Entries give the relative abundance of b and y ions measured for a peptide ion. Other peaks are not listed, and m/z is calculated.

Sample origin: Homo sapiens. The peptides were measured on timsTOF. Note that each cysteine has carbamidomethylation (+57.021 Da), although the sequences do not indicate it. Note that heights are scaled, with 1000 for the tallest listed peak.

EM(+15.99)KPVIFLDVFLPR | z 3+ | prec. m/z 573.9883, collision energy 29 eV
mz:272.172 int:282 y_2
mz:385.256 int:436 y_3
mz:405.180 int:448 b_3
mz:431.231 int:656 b_7++
mz:503.790 int:663 y_8++
mz:532.324 int:675 y_4
mz:545.286 int:687 b_9++
mz:594.820 int:460 b_10++
mz:601.301 int:485 b_5
mz:631.393 int:411 y_5
mz:714.385 int:436 b_6
mz:746.420 int:976 y_6
mz:859.504 int:362 y_7
mz:861.454 int:1000 b_7
mz:1006.572 int:307 y_8
mz:1089.565 int:258 b_9

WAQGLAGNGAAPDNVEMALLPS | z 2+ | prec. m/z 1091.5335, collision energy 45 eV
mz:316.187 int:585 y_3
mz:627.325 int:451 b_6
mz:798.389 int:720 b_8
mz:926.448 int:817 b_10
mz:997.485 int:659 b_11
mz:1088.529 int:939 y_10
mz:1094.538 int:1000 b_12
mz:1256.619 int:415 y_12

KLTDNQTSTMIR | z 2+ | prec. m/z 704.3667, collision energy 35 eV
mz:419.243 int:748 y_3
mz:458.261 int:469 b_4
mz:520.291 int:1000 y_4
mz:572.304 int:496 b_5
mz:607.323 int:450 y_5
mz:708.371 int:459 y_6
mz:836.429 int:315 y_7
mz:888.442 int:676 b_8
mz:950.472 int:694 y_8
mz:1065.499 int:261 y_9
mz:1166.547 int:514 y_10
mz:1279.631 int:333 y_11